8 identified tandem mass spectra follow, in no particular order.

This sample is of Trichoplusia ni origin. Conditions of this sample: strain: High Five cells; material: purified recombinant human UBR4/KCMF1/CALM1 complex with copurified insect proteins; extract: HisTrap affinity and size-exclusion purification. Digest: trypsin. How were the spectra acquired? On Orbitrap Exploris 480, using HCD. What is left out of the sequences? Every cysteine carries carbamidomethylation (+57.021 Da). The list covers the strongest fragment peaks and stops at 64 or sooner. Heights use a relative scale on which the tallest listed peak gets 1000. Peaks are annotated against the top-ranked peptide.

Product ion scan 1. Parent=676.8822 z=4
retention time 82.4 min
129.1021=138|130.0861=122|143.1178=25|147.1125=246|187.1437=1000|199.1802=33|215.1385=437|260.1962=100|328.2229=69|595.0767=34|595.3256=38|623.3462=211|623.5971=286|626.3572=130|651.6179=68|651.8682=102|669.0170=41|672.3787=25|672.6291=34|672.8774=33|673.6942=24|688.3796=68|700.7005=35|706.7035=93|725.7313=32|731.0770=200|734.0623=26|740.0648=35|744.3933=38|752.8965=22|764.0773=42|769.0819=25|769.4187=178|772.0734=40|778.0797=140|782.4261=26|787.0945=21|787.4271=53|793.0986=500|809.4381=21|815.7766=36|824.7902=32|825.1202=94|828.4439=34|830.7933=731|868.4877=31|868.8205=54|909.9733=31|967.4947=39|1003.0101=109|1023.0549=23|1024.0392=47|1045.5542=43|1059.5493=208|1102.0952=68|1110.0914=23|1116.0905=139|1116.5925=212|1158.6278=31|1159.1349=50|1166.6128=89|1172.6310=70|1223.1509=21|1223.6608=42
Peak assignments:
  147.11 y1
  260.20 y2
  187.14 y3²⁺
  626.36 y16³⁺
  688.38 y18³⁺
  731.08 y19³⁺
  769.42 y20³⁺
  793.10 y21³⁺
  595.08 y21⁴⁺
  830.79 y22³⁺
  623.35 y22⁴⁺
  868.49 y23³⁺
  651.62 y23⁴⁺
  215.14 b2
  328.22 b3
  828.44 b8
  740.06 b20³⁺
  1166.61 b21²⁺
  778.08 b21³⁺
  1223.15 b22²⁺
  815.78 b22³⁺
  129.10 y1-H2O
  130.09 y1-NH3
  1023.05 y18-H2O²⁺
  672.38 parent-H2O⁴⁺
  672.63 parent-NH3⁴⁺
  595.33 y21⁴⁺ M+1
  623.60 y22⁴⁺ M+1
  651.87 y23⁴⁺ M+1
  672.88 parent-NH3⁴⁺ M+1
  868.82 y23³⁺ M+1
  1223.66 b22²⁺ M+1
Candidates:
- TLLADKGEIRVGSRYQTEVTNLLK	0.90
PTMs: none | Measured neutral mass: 2703.500 Da

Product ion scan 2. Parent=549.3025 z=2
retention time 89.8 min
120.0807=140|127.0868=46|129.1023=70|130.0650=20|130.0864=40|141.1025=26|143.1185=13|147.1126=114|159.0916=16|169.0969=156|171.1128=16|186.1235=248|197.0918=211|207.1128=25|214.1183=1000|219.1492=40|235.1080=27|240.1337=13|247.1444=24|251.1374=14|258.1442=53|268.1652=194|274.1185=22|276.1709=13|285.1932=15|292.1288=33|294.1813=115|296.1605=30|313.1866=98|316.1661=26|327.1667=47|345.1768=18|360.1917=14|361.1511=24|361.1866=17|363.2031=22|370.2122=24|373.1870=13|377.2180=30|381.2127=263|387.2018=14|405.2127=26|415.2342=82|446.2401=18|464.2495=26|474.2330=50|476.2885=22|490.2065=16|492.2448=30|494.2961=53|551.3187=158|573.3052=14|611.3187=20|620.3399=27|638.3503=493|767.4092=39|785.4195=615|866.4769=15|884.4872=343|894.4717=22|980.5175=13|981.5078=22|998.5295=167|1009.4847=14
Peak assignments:
  147.11 y1
  294.18 y2
  381.21 y3
  494.30 y4
  551.32 y5
  638.35 y6
  785.42 y7
  884.49 y8
  998.53 y9
  214.12 b2
  313.19 b3
  129.10 y1-H2O
  130.09 y1-NH3
  276.17 y2-H2O
  363.20 y3-H2O
  476.29 y4-H2O
  620.34 y6-H2O
  767.41 y7-H2O
  866.48 y8-H2O
  980.52 y9-H2O
  981.51 y9-NH3
  197.09 b2-NH3
  296.16 b3-NH3
  186.12 a2
  285.19 a3
  143.12 internal-GL-CO
  171.11 internal-GL
  207.11 internal-FS-CO
  219.15 internal-VF-CO
  235.11 internal-FS
  240.13 internal-SGL-H2O
  247.14 internal-VF
  258.14 internal-SGL
  274.12 internal-FSG-H2O
  292.13 internal-FSG
  345.18 internal-SGLS
  361.19 internal-NVF
  405.21 internal-FSGL
  120.08 imm F
Candidates:
- VNVFSGLSFK	0.99
PTMs: none | Measured neutral mass: 1096.590 Da

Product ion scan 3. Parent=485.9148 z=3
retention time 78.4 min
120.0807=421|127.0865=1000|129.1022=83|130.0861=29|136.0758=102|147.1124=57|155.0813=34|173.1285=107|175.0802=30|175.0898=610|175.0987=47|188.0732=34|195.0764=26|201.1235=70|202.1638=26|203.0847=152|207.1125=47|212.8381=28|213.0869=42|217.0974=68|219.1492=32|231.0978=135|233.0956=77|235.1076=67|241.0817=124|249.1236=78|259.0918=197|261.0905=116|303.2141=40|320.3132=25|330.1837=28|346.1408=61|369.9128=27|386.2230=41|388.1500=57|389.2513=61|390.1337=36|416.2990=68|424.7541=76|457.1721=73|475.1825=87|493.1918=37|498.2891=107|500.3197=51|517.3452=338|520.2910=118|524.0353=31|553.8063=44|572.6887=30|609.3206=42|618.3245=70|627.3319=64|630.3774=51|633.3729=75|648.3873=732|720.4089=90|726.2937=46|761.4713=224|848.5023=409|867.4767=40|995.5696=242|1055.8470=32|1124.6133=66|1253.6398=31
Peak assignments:
  147.11 y1
  303.21 y2
  416.30 y3
  517.35 y4
  648.39 y5
  761.47 y6
  848.50 y7
  424.75 y7²⁺
  995.57 y8
  498.29 y8²⁺
  1124.61 y9
  627.33 y10²⁺
  203.08 b2
  129.10 y1-H2O
  130.09 y1-NH3
  500.32 y4-NH3
  630.38 y5-H2O
  553.81 y9-H2O²⁺
  618.32 y10-H2O²⁺
  175.09 a2
  173.13 internal-SI-CO
  201.12 internal-SI
  207.11 internal-FS-CO
  217.10 internal-FS-H2O
  231.10 internal-EE-CO
  233.10 internal-MT
  235.11 internal-FS
  241.08 internal-EE-H2O
  259.09 internal-EE
  261.09 internal-ME
  390.13 internal-MEE
  493.19 internal-EEFS
  120.08 imm F
Candidates:
- AMEEFSIMTLRK	0.99
PTMs: none | Measured neutral mass: 1454.723 Da

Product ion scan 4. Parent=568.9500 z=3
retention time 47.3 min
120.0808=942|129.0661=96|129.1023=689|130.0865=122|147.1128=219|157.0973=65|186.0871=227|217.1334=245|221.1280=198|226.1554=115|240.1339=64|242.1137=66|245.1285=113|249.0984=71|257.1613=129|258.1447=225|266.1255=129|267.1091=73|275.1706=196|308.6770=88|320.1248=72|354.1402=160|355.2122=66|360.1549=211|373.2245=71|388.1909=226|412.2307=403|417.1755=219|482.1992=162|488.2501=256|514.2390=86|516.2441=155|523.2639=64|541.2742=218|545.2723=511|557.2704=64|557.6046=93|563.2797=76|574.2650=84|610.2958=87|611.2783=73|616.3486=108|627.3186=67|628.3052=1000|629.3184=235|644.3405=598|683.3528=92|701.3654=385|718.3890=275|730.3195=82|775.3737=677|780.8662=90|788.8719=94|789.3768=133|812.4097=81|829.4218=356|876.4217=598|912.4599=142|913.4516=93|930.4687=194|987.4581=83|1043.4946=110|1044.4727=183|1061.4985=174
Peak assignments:
  147.11 y1
  275.17 y2
  412.23 y3
  541.27 y4
  628.31 y5
  775.37 y6
  388.19 y6²⁺
  876.42 y7
  1061.50 y9
  788.87 y14²⁺
  226.16 b2
  373.22 b3
  488.25 b4
  545.27 b5
  644.34 b6
  701.37 b7
  829.42 b8
  930.47 b9
  129.10 y1-H2O
  130.09 y1-NH3
  257.16 y2-H2O
  258.14 y2-NH3
  523.26 y4-H2O
  610.30 y5-H2O
  611.28 y5-NH3
  987.46 y8-NH3
  1043.49 y9-H2O
  1044.47 y9-NH3
  355.21 b3-H2O
  627.32 b6-NH3
  683.35 b7-H2O
  912.46 b9-H2O
  616.35 a6
  563.28 parent-NH3³⁺
  157.10 internal-GV
  186.09 internal-GQ
  217.13 internal-PF-CO
  245.13 internal-PF
  249.10 internal-EH-H2O
  266.13 internal-HQ
  267.11 internal-EH
  320.12 internal-FDG
  354.14 internal-SEH
  360.15 internal-PFD
  417.18 internal-PFDG
  482.20 internal-SEHQ
  516.24 internal-PFDGV
  120.08 imm F
  789.38 y14²⁺ M+1
Candidates:
- KPFDGVGQTFSEHQK	0.99
PTMs: none | Measured neutral mass: 1703.828 Da

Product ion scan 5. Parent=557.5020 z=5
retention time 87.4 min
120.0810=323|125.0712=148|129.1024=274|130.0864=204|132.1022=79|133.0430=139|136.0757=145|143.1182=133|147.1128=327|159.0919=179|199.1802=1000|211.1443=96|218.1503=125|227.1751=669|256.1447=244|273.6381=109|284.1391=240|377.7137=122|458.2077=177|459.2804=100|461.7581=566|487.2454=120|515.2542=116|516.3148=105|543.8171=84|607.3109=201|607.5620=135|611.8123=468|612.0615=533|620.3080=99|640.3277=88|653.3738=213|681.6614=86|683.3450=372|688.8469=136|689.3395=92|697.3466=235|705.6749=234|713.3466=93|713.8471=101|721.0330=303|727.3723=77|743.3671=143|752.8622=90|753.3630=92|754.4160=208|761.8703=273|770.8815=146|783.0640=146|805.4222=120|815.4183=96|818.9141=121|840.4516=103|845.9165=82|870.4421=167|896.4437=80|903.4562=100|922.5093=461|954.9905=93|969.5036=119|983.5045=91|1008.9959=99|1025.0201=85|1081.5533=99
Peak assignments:
  147.11 y1
  218.15 y2
  516.31 y5
  653.37 y6
  754.42 y7
  377.71 y7²⁺
  922.51 y9
  461.76 y9²⁺
  713.35 y14²⁺
  640.33 y18³⁺
  683.35 y19³⁺
  721.03 y20³⁺
  783.06 y21³⁺
  815.42 y22³⁺
  227.18 b2
  129.10 y1-H2O
  130.09 y1-NH3
  611.81 y12-NH3²⁺
  199.18 a2
  211.14 internal-LP
  256.14 internal-PW-CO
  284.14 internal-PW
  159.09 imm W
  713.85 y14²⁺ M+1
Candidates:
- LLLPWLETRVHEGSTEPATHNALAK	0.99
PTMs: none | Measured neutral mass: 2782.474 Da

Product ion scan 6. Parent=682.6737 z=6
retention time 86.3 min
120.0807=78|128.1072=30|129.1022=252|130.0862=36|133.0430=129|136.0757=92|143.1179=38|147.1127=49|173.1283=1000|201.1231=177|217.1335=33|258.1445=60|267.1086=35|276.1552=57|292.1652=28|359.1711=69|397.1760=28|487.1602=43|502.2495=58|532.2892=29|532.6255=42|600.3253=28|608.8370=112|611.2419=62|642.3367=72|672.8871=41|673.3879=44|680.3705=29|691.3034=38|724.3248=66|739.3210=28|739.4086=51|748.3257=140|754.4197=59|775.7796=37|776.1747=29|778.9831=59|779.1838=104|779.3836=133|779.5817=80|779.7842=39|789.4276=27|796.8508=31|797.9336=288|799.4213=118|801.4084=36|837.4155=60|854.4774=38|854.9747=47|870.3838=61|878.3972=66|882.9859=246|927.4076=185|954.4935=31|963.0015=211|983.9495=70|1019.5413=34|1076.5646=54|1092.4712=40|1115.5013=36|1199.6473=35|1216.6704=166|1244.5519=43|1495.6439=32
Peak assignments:
  147.11 y1
  276.16 y2
  502.25 y4
  1216.67 y10
  608.84 y10²⁺
  672.89 y11²⁺
  754.42 y12²⁺
  797.93 y13²⁺
  532.29 y13³⁺
  854.48 y14²⁺
  882.99 y15²⁺
  963.00 y16²⁺
  642.34 y16³⁺
  1019.54 y17²⁺
  1076.56 y18²⁺
  799.42 y20³⁺
  201.12 b2
  129.10 y1-H2O
  130.09 y1-NH3
  258.14 y2-H2O
  1199.65 y10-NH3
  600.33 y10-NH3²⁺
  789.43 y13-NH3²⁺
  954.49 y16-NH3²⁺
  397.18 b7-H2O²⁺
  173.13 a2
  267.11 internal-EH
  292.17 internal-YK
  359.17 internal-NPF
  120.08 imm F
  133.04 imm C(cam)
  136.08 imm Y
  532.63 y13³⁺ M+1
  673.39 y11²⁺ M+1
  854.97 y14²⁺ M+1
Candidates:
- SLTDEHQLLYDEHNPFNICGISYKPIYRGKPEEK	0.90
PTMs: only the fixed ones | Measured neutral mass: 4089.999 Da

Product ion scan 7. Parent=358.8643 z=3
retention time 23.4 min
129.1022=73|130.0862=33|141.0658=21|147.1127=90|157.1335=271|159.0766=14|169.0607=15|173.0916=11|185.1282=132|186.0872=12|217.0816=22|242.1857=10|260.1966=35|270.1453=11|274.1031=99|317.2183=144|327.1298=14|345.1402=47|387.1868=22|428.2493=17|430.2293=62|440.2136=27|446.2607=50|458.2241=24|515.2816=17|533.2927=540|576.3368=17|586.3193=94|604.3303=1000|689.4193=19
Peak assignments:
  147.11 y1
  576.34 y5
  689.42 y6
  186.09 b2
  129.10 y1-H2O
  130.09 y1-NH3
  169.06 b2-NH3
Candidates:
- ANAELDSVKK	0.90
PTMs: none | Measured neutral mass: 1073.571 Da

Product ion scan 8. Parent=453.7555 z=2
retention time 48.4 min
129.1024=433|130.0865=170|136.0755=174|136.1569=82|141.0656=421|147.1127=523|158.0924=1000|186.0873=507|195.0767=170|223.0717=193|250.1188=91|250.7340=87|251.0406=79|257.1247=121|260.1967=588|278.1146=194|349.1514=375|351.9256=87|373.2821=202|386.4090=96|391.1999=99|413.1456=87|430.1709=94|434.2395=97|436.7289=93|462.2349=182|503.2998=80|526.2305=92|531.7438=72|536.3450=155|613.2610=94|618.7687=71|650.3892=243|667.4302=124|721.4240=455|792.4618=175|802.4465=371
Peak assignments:
  147.11 y1
  260.20 y2
  373.28 y3
  536.35 y4
  650.39 y5
  721.42 y6
  792.46 y7
  186.09 b2
  257.12 b3
  129.10 y1-H2O
  130.09 y1-NH3
  158.09 a2
  250.12 internal-NY-CO
  278.11 internal-NY
  349.15 internal-ANY
  391.20 internal-NYI
  462.23 internal-ANYI
  136.08 imm Y
Candidates:
- NAANYILK	0.99
PTMs: none | Measured neutral mass: 905.496 Da